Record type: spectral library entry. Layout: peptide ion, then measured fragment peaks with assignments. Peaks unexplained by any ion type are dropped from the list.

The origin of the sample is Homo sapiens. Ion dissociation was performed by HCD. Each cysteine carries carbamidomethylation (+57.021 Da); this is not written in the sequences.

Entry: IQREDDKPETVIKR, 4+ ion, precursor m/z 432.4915
175.119(100.0%) y1
199.108(32.9%) PE-CO internal
227.103(39.8%) PE internal
303.214(45.2%) y2
328.151(14.4%) PET internal
412.753(15.8%) y7-H2O²⁺
416.298(83.8%) y3
421.759(61.2%) y7²⁺
515.367(34.1%) y4
529.238(27.5%) QRED internal
538.627(30.0%) y13³⁺
616.414(88.0%) y5
642.321(53.2%) b5
745.456(45.5%) y6
757.347(38.1%) b6
842.514(50.5%) y7
Confidence in the match: very high, 99%

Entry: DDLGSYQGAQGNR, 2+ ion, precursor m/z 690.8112
136.076(53.9%) imm(Y)
171.113(15.4%) LG internal
175.120(40.6%) y1
201.124(34.4%) DL-CO internal
229.119(15.1%) DL internal
231.062(9.3%) b2
346.184(31.5%) y3
474.243(16.8%) y4
545.284(14.8%) y5
602.303(100.0%) y6
713.335(18.9%) y7-NH3
730.358(57.7%) y7
893.429(54.0%) y8
980.466(26.5%) y9
1020.468(7.7%) y10-NH3
1037.481(52.5%) y10
Confidence in the match: very high, 99%

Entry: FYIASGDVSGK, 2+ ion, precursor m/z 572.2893
120.081(37.6%) imm(F)
129.103(4.0%) y1-H2O
136.076(43.4%) imm(Y)
147.113(2.2%) y1
157.134(2.7%) IA-CO internal
185.129(4.1%) IA internal
204.135(11.5%) y2
249.160(6.2%) YI-CO internal
260.088(2.9%) SGD internal
277.155(3.1%) YI internal
283.145(100.0%) a2
291.167(22.7%) y3
311.140(59.1%) b2
331.125(3.3%) ASGD internal
390.236(12.7%) y4
424.224(6.9%) b3
505.264(2.9%) y5
562.287(12.3%) y6
631.306(2.4%) y7-H2O
649.317(39.6%) y7
702.343(4.2%) y8-H2O
720.354(71.5%) y8
815.427(3.3%) y9-H2O
833.438(65.9%) y9
996.501(6.4%) y10
Confidence in the match: very high, 99%

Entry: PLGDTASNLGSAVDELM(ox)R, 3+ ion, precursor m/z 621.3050
175.120(11.8%) y1
183.150(15.4%) a2
211.145(8.8%) b2
371.239(9.2%) y3-CH4SO
383.193(26.9%) b4
435.232(14.6%) y3
484.241(10.6%) b5
500.281(10.9%) y4-CH4SO
555.277(11.0%) b6
564.283(29.7%) y4
624.298(12.0%) b7-H2O
642.314(23.6%) b7
679.306(100.0%) y5
714.379(30.1%) y6-CH4SO
738.338(8.8%) b8-H2O
739.334(27.6%) b8-NH3
756.353(62.3%) b8
778.380(61.7%) y6
849.418(11.3%) y7
869.429(10.4%) b9
929.471(35.1%) y9-CH4SO
936.445(10.2%) y8
937.441(10.2%) y8 13C
975.470(8.0%) y9-H2O
993.469(30.6%) y9
Confidence in the match: very high, 99%

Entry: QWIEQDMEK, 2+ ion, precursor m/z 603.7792
129.103(18.2%) y1-H2O
130.086(10.1%) y1-NH3
147.113(22.5%) y1
215.139(9.5%) IE-CO internal
243.134(10.6%) IE internal
258.146(13.3%) y2-H2O
276.156(11.7%) y2
287.151(27.2%) a2
297.135(24.3%) b2-H2O
298.119(12.2%) b2-NH3
315.146(10.1%) b2
407.195(21.1%) y3
522.224(18.2%) y4
594.769(100.0%) parent-H2O²⁺
633.259(16.7%) y5-NH3
650.283(28.8%) y5
761.311(17.0%) y6-H2O
779.324(71.0%) y6
782.344(26.0%) b6-H2O
892.411(59.8%) y7
913.391(9.1%) b7-H2O
1042.436(12.1%) b8-H2O
Confidence in the match: very high, 99%

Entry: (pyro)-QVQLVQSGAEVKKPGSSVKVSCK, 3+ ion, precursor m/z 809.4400
101.071(16.0%) imm(Q)
129.066(4.3%) GA internal
129.102(26.9%) y1-H2O
147.113(5.5%) y1
183.113(11.1%) a2
211.108(11.4%) b2
228.135(6.6%) VQ internal
257.197(5.7%) KK internal
258.109(3.7%) GAE internal
307.143(4.6%) y2
311.171(4.9%) y5²⁺
339.166(100.0%) b3
345.140(5.3%) SGAE internal
394.174(12.2%) y3
424.256(9.0%) a4
452.250(25.1%) b4
493.244(6.7%) y4
524.775(3.4%) y10²⁺
551.319(4.4%) b5
556.311(3.9%) PGSSVK internal
621.337(5.0%) y5
874.470(9.2%) y17²⁺
929.989(11.4%) y18-NH3²⁺
938.500(5.4%) y18²⁺
988.033(6.7%) y19²⁺
1030.536(3.8%) y10-H2O
1048.544(29.3%) y10
1176.641(7.4%) y11
Confidence in the match: very high, 99%